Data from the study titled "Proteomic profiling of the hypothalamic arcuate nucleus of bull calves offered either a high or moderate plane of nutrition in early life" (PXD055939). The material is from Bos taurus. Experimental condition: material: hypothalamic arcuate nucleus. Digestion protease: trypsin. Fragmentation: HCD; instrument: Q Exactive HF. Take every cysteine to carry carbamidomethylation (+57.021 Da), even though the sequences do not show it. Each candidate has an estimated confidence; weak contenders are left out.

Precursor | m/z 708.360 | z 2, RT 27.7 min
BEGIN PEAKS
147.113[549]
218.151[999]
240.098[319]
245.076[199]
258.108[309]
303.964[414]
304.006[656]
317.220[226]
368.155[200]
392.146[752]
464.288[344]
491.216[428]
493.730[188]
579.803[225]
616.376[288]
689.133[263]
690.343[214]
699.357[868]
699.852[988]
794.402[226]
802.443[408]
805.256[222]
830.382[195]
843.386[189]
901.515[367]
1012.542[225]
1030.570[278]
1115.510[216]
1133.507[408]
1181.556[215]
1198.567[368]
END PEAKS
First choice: EQQEVADRLEAK
Confidence: 0.99
Monoisotopic mass: 1414.7052 Da
Matched intensity: 56%
Bond coverage: 7 of 11
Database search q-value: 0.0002
Taxon: Bos taurus
Order taken from the database: E1-Q2, A6-D7, R8-E10
Ion assignments:
mz,ion
147.113,y1
218.151,y2
616.376,y5
802.443,y7
901.515,y8
1030.570,y9
579.803,y10^2
258.108,b2
1198.567,b10
1012.542,y9-H2O
240.098,b2-H2O
368.155,b3-H2O
1181.556,b10-NH3
699.357,precursor-H2O^2
699.852,precursor-NH3^2